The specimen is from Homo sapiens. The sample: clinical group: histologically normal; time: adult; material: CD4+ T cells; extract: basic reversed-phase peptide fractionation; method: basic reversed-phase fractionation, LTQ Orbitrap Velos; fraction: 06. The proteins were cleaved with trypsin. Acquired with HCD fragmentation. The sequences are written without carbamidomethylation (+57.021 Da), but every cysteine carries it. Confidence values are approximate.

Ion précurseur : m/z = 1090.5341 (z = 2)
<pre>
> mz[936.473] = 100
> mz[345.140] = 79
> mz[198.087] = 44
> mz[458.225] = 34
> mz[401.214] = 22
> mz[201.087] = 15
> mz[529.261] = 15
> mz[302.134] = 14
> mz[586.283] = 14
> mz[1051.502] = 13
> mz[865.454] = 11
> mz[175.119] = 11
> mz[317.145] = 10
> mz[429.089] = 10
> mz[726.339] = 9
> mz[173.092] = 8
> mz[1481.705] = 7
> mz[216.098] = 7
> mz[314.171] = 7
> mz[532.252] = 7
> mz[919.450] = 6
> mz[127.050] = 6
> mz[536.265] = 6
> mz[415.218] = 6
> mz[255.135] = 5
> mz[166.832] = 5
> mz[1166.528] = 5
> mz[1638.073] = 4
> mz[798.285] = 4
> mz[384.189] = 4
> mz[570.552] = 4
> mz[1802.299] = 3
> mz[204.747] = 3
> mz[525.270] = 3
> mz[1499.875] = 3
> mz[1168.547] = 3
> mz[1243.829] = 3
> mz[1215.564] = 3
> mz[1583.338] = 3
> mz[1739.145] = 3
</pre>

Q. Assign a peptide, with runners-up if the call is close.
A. (carb)-TAELAGITTLDDPLGHMPER [confident]

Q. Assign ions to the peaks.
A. 173.092 is int AE-CO; 175.119 is y1; 198.087 is b2-H2O; 201.087 is int AE; 216.098 is b2; 314.171 is int AEL; 317.145 is a3; 345.140 is b3; 384.189 is y3-NH3; 401.214 is y3; 458.225 is b4; 529.261 is b5; 532.252 is y4; 536.265 is int PLGHM; 586.283 is b6; 726.339 is y6; 919.450 is y8-NH3; 936.473 is y8; 1051.502 is y9; 1166.528 is y10; 1481.705 is y13

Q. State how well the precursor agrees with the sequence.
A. The expected m/z is 1090.5362, making the error -2.0 ppm.

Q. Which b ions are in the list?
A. b2, b3, b4, b5 and b6.

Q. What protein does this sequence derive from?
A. Myeloid differentiation primary response protein MyD88 (MYD88, Q99836), residues 141 to 160.

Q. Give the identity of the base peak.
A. The ion y8 accounts for m/z 936.473: the last 8 residues (PLGHMPER), charge 1+.